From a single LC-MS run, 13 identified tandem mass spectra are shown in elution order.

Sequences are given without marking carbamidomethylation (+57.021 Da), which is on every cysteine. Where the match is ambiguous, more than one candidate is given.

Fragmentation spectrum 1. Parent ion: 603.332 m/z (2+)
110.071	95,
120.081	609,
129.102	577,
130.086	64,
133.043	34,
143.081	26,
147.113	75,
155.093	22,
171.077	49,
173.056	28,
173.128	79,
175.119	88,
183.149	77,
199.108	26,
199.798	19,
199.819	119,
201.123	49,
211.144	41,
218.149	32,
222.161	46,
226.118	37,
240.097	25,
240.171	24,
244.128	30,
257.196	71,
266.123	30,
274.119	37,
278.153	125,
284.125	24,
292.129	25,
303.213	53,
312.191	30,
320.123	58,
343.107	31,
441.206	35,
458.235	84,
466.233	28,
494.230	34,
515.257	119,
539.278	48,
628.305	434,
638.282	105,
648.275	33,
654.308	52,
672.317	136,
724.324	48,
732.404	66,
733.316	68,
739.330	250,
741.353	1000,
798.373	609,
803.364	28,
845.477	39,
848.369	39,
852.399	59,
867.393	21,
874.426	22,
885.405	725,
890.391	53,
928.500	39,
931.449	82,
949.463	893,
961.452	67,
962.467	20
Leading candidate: KKPLTGSTDMK [firm]
Calculated mass: 1204.6486 Da
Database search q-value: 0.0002
Protein match: Apolipophorins (LOC408961, A0A7M7SQ18)
Taxon: Apis mellifera
Order not fixed by the main ion series: G6-S7, T8-D9
Peaks accounted for: y1-H2O at 129.102, y1-NH3 at 130.086, y1 at 147.113, b2-NH3 at 240.171, b2 at 257.196, y2 at 278.153, int. PLT at 312.191, y9-H2O++ at 466.233, y4 at 494.230, y10++ at 539.278, y6 at 638.282, y7 at 739.330, y8 at 852.399, b9 at 928.500, y9-H2O at 931.449, y9 at 949.463

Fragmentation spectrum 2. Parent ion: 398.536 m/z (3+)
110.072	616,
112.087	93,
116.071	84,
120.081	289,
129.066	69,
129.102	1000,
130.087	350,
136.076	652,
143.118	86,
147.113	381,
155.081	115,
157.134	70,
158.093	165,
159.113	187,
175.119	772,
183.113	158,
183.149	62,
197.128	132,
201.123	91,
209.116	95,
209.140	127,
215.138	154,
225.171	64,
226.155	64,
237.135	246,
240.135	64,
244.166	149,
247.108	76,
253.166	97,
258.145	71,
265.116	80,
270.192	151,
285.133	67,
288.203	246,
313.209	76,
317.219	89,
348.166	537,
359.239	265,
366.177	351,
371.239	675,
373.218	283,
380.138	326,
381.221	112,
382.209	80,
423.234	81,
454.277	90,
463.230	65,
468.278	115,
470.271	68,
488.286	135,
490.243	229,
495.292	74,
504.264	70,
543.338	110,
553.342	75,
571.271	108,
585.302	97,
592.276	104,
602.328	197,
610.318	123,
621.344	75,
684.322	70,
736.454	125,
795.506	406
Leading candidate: HVEPENEAIR [firm]
Calculated mass: 1192.5836 Da
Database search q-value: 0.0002
Protein match: hydroxyacylglutathione hydrolase (LOC552568, A0A7M7IIU4)
Taxon: Apis mellifera
Order not fixed by the main ion series: H1-V2
Peaks accounted for: imm H at 110.072, imm R-NH3 at 112.087, y1-NH3 at 158.093, y1 at 175.119, a2 at 209.140, b2 at 237.135, y2-H2O at 270.192, y2 at 288.203, b3-H2O at 348.166, y3 at 359.239, b3 at 366.177, b4 at 463.230, y4-H2O at 470.271, y4 at 488.286, y5-NH3 at 585.302, b5 at 592.276, y5 at 602.328

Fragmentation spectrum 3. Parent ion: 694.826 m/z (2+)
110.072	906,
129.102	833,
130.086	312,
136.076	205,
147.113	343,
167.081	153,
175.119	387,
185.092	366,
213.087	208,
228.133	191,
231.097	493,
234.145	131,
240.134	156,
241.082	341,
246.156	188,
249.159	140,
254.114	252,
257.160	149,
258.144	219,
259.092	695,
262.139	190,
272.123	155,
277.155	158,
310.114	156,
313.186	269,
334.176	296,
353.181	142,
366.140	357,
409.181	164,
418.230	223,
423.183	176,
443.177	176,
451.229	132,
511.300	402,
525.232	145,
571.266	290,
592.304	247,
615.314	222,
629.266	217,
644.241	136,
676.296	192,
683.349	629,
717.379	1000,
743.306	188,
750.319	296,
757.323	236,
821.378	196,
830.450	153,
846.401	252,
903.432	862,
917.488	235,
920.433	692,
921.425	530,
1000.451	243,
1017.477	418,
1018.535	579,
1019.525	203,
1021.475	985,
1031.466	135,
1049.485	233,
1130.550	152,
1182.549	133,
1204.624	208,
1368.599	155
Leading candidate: EELNGYGDHVQK [firm]
Calculated mass: 1387.6368 Da
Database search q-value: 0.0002
Protein match: Microtubule-actin cross-linking factor 1 isoform X1 (LOC408779, A0A7M7MKD6)
Taxon: Apis mellifera
Order not fixed by the main ion series: G7-D8, H9-Q11
Peaks accounted for: imm H at 110.072, y1-H2O at 129.102, y1-NH3 at 130.086, imm Y at 136.076, y1 at 147.113, a2 at 231.097, b2-H2O at 241.082, y2-H2O at 257.160, y2-NH3 at 258.144, b2 at 259.092, int. GDH at 310.114, int. GDHV at 409.181, y4 at 511.300, b5-H2O at 525.232, y6 at 683.349, y7 at 846.401, y8 at 903.432, y9-NH3 at 1000.451, y9 at 1017.477, y10 at 1130.550

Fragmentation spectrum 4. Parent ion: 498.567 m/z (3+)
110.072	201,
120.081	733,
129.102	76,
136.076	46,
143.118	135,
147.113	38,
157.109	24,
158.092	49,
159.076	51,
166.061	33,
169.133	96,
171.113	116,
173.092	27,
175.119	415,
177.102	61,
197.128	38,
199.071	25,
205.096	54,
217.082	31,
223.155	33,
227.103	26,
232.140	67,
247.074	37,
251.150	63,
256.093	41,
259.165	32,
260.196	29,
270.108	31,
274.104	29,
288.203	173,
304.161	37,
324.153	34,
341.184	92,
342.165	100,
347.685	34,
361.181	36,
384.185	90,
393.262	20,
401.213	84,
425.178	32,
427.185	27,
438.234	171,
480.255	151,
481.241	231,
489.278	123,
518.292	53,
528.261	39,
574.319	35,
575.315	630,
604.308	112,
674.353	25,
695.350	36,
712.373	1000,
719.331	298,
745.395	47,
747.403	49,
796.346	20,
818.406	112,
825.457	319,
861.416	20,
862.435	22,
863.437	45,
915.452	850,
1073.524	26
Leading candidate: FGDTGTPVDDKEGR [firm]
Calculated mass: 1492.6794 Da
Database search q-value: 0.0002
Protein match: Neurexin-4 isoform X1 (LOC551807, A0A7M7MMK6)
Taxon: Apis mellifera
Order not fixed by the main ion series: F1-G2, D3-T4, G5-T6
Peaks accounted for: imm F at 120.081, y1-H2O at 157.109, y1-NH3 at 158.092, y1 at 175.119, a2 at 177.102, b2 at 205.096, y2 at 232.140, int. GDT-H2O at 256.093, int. GDT at 274.104, y3 at 361.181, int. PVDD at 427.185, y4 at 489.278, y10-H2O++ at 528.261, y5 at 604.308, y6 at 719.331, y7 at 818.406, y8 at 915.452, y10 at 1073.524

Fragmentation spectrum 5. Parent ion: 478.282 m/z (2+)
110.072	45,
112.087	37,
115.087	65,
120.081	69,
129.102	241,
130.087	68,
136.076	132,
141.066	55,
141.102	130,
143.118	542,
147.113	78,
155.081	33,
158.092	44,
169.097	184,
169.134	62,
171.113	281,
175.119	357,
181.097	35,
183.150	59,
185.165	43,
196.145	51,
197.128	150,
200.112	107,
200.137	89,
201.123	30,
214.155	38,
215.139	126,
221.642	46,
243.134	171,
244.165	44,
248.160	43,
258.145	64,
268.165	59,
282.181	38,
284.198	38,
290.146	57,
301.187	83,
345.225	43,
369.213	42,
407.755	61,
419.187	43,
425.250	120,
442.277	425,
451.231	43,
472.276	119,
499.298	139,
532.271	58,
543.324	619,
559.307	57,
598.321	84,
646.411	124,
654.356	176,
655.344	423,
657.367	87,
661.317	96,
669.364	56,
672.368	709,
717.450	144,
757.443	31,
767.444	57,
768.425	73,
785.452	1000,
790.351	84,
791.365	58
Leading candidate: AVLETPAVR [firm]
Calculated mass: 954.5498 Da
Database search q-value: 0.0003
Protein match: 26S proteasome non-ATPase regulatory subunit 12 (LOC409880, A0A7M7R420)
Taxon: Apis mellifera
Order not fixed by the main ion series: A1-V2, A7-V8
Peaks accounted for: imm R-NH3 at 112.087, int. PA-CO at 141.102, a2 at 143.118, y1-NH3 at 158.092, int. PA at 169.097, b2 at 171.113, y1 at 175.119, int. LE-CO at 215.139, y4++ at 221.642, int. LE at 243.134, int. PAV at 268.165, b3 at 284.198, y3 at 345.225, int. TPAV at 369.213, y4-NH3 at 425.250, y4 at 442.277, y5 at 543.324, y6-H2O at 654.356, y6-NH3 at 655.344, y6 at 672.368, y7-H2O at 767.444, y7-NH3 at 768.425, y7 at 785.452

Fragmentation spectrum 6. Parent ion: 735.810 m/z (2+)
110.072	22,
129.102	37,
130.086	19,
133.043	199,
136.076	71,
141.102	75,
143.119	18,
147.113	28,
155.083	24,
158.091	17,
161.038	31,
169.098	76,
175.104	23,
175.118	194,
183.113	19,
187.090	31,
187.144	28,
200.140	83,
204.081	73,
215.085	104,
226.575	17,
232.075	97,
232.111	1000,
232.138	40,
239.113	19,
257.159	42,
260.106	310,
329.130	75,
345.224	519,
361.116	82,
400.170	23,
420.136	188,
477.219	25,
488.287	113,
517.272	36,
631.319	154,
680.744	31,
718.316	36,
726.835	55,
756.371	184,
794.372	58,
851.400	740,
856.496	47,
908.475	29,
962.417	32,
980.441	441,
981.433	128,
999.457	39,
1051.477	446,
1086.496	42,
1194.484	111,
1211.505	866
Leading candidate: CVCAEGYNGDGIR [firm]
Calculated mass: 1469.6027 Da
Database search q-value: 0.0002
Protein match: LOW QUALITY PROTEIN: nidogen-2 (LOC408797, A0A7M7L2C4)
Taxon: Apis mellifera
Order not fixed by the main ion series: C1-V2, G9-D10, G11-I12
Peaks accounted for: a1 at 133.043, imm Y at 136.076, y1-NH3 at 158.091, y1 at 175.118, int. CA-CO at 204.081, int. CA at 232.075, a2 at 232.111, b2 at 260.106, y3 at 345.224, int. CAE at 361.116, b3 at 420.136, y5 at 517.272, y6 at 631.319, y7 at 794.372, y8 at 851.400, y9 at 980.441, y10 at 1051.477, y11-NH3 at 1194.484, y11 at 1211.505

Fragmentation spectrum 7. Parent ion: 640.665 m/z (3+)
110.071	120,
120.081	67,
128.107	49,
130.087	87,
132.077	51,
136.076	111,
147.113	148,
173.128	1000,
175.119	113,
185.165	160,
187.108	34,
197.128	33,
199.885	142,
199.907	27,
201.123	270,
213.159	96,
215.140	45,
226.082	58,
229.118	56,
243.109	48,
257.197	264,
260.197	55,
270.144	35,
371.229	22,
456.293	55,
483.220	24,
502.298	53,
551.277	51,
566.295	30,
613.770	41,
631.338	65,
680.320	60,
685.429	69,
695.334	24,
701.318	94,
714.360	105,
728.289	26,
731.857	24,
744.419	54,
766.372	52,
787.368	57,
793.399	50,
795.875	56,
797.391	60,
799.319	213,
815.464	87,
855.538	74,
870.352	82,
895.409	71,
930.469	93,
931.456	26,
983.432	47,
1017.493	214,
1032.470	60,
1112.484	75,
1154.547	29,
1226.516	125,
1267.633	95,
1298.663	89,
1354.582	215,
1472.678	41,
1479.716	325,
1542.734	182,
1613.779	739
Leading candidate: IVVEPDLHSHLETSTSR [firm]
Calculated mass: 1918.9749 Da
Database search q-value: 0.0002
Protein match: Uncharacterized protein LOC408695 (LOC408695, A0A7M7R306)
Taxon: Apis mellifera
Order not fixed by the main ion series: I1-V2, V3-E4, P5-D6, T13-S16
Peaks accounted for: imm H at 110.071, y1 at 175.119, a2 at 185.165, b2 at 213.159, y5 at 551.277, y6 at 680.320, y13-NH3++ at 731.857, y7 at 793.399, y14-H2O++ at 795.875, y8 at 930.469, y9 at 1017.493, y10 at 1154.547, y11 at 1267.633, y13 at 1479.716
Likely also present: NQSVELTDHEAELYDR, 3+, precursor 640.30. Ions: b2 at 243.109, y4 at 566.295, y5 at 695.334, y6 at 766.372, y7 at 895.409, y8 at 1032.470

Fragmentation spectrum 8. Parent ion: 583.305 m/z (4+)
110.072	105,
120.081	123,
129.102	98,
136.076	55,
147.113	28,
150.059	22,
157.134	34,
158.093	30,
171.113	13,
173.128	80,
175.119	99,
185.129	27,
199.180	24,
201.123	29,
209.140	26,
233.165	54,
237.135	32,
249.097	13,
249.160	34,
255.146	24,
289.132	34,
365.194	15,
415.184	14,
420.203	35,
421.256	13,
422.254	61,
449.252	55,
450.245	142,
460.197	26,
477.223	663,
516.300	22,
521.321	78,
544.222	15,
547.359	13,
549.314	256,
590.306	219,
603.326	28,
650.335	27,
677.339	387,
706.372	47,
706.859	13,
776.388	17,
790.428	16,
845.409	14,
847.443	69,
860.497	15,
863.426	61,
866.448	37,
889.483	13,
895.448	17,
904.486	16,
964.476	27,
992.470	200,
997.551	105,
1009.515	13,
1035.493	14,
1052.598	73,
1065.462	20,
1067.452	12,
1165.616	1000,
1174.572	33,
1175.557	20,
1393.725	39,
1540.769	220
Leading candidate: LAQHVPTLHPTSEELSIGNMR [firm]
Calculated mass: 2329.1849 Da
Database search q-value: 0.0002
Protein match: small monomeric GTPase (409613, A0A7M7GQI6)
Taxon: Apis mellifera
Order not fixed by the main ion series: L1-A2, P6-L8, P10-E13, N19-M20
Peaks accounted for: imm H at 110.072, a2 at 157.134, y1-NH3 at 158.093, int. IG at 171.113, int. LS-CO at 173.128, y1 at 175.119, b2 at 185.129, int. LS at 201.123, int. HV-CO at 209.140, int. HV at 237.135, y2-NH3 at 289.132, int. QHV at 365.194, int. PTSE at 415.184, y3 at 420.203, int. PTLH at 449.252, b4 at 450.245, y4-NH3 at 460.197, y4 at 477.223, a5 at 521.321, int. PTSEE at 544.222, b5 at 549.314, y5 at 590.306, y6 at 677.339, b13++ at 706.372, y7 at 790.428, b8 at 860.497, b9 at 997.551, y18++ at 1009.515, b13-H2O at 1393.725, b14 at 1540.769

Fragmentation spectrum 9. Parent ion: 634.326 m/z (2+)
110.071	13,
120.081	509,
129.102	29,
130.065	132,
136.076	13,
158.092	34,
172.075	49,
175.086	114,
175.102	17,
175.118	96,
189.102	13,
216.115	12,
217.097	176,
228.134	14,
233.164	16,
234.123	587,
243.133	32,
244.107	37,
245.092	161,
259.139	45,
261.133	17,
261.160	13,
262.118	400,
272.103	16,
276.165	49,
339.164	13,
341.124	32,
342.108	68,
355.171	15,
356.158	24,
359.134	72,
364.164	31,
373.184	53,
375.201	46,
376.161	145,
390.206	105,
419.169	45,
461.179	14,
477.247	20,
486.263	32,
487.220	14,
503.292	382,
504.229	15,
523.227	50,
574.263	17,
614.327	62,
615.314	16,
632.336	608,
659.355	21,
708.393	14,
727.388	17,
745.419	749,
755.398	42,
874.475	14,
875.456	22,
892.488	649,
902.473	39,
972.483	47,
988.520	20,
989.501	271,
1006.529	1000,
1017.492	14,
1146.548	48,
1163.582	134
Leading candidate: NFNFLELNTR [firm]
Calculated mass: 1266.6357 Da
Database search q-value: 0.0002
Protein match: Apolipophorins (LOC408961, A0A7M7SQ18)
Taxon: Apis mellifera
Order not fixed by the main ion series: N1-F2
Peaks accounted for: imm F at 120.081, y1-NH3 at 158.092, y1 at 175.118, int. LN at 228.134, int. FL-CO at 233.164, a2 at 234.123, int. LE at 243.133, b2-H2O at 244.107, b2-NH3 at 245.092, y2-NH3 at 259.139, int. FL at 261.160, b2 at 262.118, y2 at 276.165, b3-NH3 at 359.134, y3-NH3 at 373.184, int. NFL at 375.201, b3 at 376.161, y3 at 390.206, y4-NH3 at 486.263, y4 at 503.292, b4 at 523.227, y5-H2O at 614.327, y5-NH3 at 615.314, y5 at 632.336, y6 at 745.419, y7-H2O at 874.475, y7-NH3 at 875.456, y7 at 892.488, y8-H2O at 988.520, y8-NH3 at 989.501, y8 at 1006.529

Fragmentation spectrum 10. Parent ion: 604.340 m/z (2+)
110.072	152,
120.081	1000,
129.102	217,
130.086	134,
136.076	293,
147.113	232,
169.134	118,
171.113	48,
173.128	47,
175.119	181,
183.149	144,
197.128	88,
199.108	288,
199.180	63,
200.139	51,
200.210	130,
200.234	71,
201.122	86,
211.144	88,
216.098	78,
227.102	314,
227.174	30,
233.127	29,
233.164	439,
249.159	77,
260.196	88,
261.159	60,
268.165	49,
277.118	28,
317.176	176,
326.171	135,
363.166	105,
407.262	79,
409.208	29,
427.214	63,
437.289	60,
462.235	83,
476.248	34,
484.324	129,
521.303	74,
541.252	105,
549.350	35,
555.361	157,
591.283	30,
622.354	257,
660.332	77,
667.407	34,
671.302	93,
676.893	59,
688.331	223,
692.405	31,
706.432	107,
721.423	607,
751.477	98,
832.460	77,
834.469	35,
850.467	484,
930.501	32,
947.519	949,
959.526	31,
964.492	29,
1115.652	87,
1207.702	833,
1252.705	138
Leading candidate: FLPEVTNFIK [firm]
Calculated mass: 1206.6649 Da
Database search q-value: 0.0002
Protein match: Transportin-1 (LOC408842, A0A7M7R2U4)
Taxon: Apis mellifera
Order not fixed by the main ion series: F1-L2
Peaks accounted for: imm F at 120.081, y1-H2O at 129.102, y1-NH3 at 130.086, y1 at 147.113, int. VT-CO at 173.128, int. LP-CO at 183.149, int. PE-CO at 199.108, int. VT at 201.122, int. LP at 211.144, int. TN at 216.098, int. PE at 227.102, a2 at 233.164, y2 at 260.196, b2 at 261.159, int. PEV at 326.171, int. TNF at 363.166, y3 at 407.262, int. PEVT at 427.214, int. VTNF at 462.235, int. TNFI at 476.248, y4 at 521.303, y5 at 622.354, int. PEVTNF at 688.331, y6 at 721.423, y7-H2O at 832.460, y7 at 850.467, y8 at 947.519

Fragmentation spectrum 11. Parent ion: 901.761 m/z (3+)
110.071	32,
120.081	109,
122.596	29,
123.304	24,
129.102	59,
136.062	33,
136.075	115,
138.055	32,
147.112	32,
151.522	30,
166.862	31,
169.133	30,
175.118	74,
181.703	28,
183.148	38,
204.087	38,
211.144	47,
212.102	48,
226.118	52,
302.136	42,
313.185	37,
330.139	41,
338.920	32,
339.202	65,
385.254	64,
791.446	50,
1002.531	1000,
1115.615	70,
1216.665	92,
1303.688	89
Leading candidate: NSQYATDMFENVSTLPNSTAFPLR [good]
Calculated mass: 2702.2646 Da
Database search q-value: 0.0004
Protein match: Solute carrier family 12 member 9 (411661, A0A7M7IJQ4)
Taxon: Apis mellifera
Order not fixed by the main ion series: N1-Q3, Y4-V12, P16-N17, S18-F21, P22-L23
Peaks accounted for: imm F at 120.081, imm Y at 136.075, y1 at 175.118, int. LP-CO at 183.148, int. LP at 211.144, int. PN at 212.102, b3 at 330.139, y3 at 385.254, y7 at 791.446, y9 at 1002.531, y10 at 1115.615, y11 at 1216.665, y12 at 1303.688

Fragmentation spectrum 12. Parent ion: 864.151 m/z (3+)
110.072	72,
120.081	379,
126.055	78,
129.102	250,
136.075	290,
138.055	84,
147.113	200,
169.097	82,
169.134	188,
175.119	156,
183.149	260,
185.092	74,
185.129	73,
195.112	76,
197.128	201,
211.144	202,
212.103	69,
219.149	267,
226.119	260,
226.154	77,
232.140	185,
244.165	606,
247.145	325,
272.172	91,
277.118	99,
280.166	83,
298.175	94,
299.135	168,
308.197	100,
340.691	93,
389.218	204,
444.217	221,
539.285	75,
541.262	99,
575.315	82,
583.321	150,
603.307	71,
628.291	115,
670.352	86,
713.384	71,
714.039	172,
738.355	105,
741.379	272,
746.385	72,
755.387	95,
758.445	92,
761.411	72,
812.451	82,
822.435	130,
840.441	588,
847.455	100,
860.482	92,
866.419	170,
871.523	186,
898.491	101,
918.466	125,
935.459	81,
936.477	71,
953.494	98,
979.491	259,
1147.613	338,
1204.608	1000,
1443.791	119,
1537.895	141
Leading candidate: SPNSLEIVPPLPTSSSLLSVNTIPK [good]
Calculated mass: 2589.4265 Da
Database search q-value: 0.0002
Protein match: Uncharacterized protein LOC409039 isoform X1 (LOC409039, A0A7M7R6L6)
Taxon: Apis mellifera
Order not fixed by the main ion series: S1-P2, S4-E6, P9-L11, P12-L17, S19-I23
Peaks accounted for: y1-H2O at 129.102, y1 at 147.113, b2 at 185.092, y2-H2O at 226.154, y2 at 244.165, b3 at 299.135, int. PPL at 308.197, int. PNSLE at 541.262, b6 at 628.291, a7 at 713.384, b7 at 741.379, y7 at 758.445, a8 at 812.451, b8-H2O at 822.435, b8 at 840.441, y8 at 871.523, b11 at 1147.613, y14 at 1443.791
Likely also present: FVFEPQLQFFPDGR, 2+, precursor 863.94. Ions: y1 at 175.119, y2 at 232.140, b2 at 247.145, y4 at 444.217, y6 at 738.355, y7 at 866.419, y10 at 1204.608

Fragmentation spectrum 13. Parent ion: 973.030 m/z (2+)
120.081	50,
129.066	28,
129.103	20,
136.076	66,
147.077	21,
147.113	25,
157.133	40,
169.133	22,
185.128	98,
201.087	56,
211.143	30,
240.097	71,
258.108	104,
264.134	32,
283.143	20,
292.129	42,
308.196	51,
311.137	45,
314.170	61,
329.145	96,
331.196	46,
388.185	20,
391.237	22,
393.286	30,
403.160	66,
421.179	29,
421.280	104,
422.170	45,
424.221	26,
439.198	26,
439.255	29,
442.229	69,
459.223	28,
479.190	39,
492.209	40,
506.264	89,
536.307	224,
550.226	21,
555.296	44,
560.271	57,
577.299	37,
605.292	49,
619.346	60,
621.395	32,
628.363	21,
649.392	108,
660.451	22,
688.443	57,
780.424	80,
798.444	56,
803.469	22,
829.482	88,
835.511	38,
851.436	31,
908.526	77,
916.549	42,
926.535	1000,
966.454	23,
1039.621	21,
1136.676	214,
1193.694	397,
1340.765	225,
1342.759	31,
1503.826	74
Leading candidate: LAEQYFGPLPPLIDIMK [firm]
Calculated mass: 1944.0431 Da
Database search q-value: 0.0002
Protein match: UDP-glucuronosyltransferase 1-3 (LOC413043, A0A7M7MKM0)
Taxon: Apis mellifera
Order not fixed by the main ion series: L1-A2, P11-L12, I15-M16
Peaks accounted for: imm F at 120.081, y1-H2O at 129.103, imm Y at 136.076, y1 at 147.113, a2 at 157.133, b2 at 185.128, int. AE at 201.087, int. PL at 211.143, int. EQ-H2O at 240.097, int. EQ at 258.108, int. QY-CO at 264.134, int. YF-CO at 283.143, int. QY at 292.129, int. PLP at 308.196, int. YF at 311.137, b3 at 314.170, int. AEQ at 329.145, y3 at 391.237, int. LPPL at 421.280, b4-H2O at 424.221, int. QYF at 439.198, int. PLID at 439.255, b4 at 442.229, int. AEQY at 492.209, y4 at 506.264, int. PPLID at 536.307, a5 at 577.299, b5 at 605.292, y5 at 619.346, int. PPLIDI at 649.392, y7 at 829.482, y8-H2O at 908.526, y8 at 926.535, y9 at 1039.621, y10 at 1136.676, y11 at 1193.694, y12 at 1340.765, y13 at 1503.826

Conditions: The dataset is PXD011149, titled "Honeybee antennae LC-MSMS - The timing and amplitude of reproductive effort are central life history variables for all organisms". This sample is of Apis mellifera origin. The proteins were cleaved with trypsin. These spectra were measured on Q Exactive.